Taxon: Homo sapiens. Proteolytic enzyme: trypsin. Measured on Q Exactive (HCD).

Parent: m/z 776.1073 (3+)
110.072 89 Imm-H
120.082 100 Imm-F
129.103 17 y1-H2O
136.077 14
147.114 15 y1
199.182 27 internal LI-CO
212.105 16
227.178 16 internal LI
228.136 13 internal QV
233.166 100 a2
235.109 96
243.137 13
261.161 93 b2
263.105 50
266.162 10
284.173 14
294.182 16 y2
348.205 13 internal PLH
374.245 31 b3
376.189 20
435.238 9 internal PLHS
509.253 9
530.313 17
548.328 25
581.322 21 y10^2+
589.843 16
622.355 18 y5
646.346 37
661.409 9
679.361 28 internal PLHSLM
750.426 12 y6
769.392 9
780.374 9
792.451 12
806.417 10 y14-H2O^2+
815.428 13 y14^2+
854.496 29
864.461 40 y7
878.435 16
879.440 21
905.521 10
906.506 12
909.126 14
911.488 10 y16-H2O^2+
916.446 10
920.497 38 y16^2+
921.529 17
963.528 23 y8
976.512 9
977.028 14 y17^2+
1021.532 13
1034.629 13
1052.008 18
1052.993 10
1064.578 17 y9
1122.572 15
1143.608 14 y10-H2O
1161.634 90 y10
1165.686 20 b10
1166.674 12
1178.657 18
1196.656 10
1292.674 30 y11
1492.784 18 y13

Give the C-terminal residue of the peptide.
Lysine, symbol K.

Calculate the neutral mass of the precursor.
2325.300 Da, the result of (m/z minus 1.00728) times 3.

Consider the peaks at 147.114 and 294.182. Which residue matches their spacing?
The difference is 147.068, which corresponds to phenylalanine (F), residue mass 147.068.

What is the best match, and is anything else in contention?
FLIIPLHSLMPTVNQTQVFK (0.99)

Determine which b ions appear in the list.
b2, b3 and b10.